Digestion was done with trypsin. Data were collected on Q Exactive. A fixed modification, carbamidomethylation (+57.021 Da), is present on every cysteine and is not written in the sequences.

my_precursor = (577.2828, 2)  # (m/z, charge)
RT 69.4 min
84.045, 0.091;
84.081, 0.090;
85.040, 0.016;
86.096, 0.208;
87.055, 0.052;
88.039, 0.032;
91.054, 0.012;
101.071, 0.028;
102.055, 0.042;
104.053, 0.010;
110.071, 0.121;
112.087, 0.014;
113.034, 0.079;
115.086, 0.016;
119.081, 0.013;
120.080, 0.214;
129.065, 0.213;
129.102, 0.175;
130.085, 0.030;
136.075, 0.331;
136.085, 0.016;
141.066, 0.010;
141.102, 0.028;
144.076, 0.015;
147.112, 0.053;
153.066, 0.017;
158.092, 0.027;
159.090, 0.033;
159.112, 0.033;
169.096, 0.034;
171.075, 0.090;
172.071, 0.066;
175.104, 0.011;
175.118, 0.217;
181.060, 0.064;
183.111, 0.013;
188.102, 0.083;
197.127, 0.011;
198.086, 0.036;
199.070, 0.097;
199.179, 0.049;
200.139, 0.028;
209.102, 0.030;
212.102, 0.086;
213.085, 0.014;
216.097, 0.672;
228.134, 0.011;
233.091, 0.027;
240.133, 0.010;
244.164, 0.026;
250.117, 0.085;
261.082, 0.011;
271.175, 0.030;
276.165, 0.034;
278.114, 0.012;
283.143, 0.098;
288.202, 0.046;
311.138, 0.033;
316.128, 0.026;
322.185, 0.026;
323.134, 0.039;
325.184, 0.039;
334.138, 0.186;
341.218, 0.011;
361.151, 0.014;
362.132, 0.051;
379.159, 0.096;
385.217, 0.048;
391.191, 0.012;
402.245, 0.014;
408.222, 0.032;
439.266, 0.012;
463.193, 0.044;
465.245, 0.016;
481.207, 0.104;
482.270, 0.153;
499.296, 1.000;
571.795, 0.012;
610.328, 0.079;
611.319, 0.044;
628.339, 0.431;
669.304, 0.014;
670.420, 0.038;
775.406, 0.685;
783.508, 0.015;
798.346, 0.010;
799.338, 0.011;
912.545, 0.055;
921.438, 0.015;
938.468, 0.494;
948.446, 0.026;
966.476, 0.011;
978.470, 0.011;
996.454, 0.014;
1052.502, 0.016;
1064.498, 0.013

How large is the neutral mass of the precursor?
1152.551 Da. Working: subtract the proton mass 1.00728 from the m/z, then multiply by 2.

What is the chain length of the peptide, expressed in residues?
9 residues long.

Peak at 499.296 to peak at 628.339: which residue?
Measured gap 129.043 versus residue mass 129.043: a match to glutamate (E).

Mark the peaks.
499.296	y4+
775.406	y6+
216.097	b2+
938.468	y7+
628.339	y5+
136.075	immonium Y
175.118	y1+
120.080	immonium F
86.096	immonium L/I
482.270	y4-NH3+
283.143	int(YF-CO)
199.070	b2-NH3+
379.159	b3+
84.045	immonium E-H2O
212.102	int(PN)
250.117	int(NY-CO)
188.102	a2+
610.328	y5-H2O+
87.055	immonium N
362.132	b3-NH3+
385.217	y3-NH3+
288.202	y2+
102.055	immonium E
325.184	int(PNI)
198.086	b2-H2O+
311.138	int(YF)
271.175	y2-NH3+
200.139	int(NI-CO)
158.092	y1-NH3+
1052.502	y8+
921.438	y7-NH3+
112.087	immonium R-NH3
402.245	y3+
361.151	b3-H2O+
278.114	int(NY)
228.134	int(NI)

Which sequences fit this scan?
- TNYFEPNIR - 0.99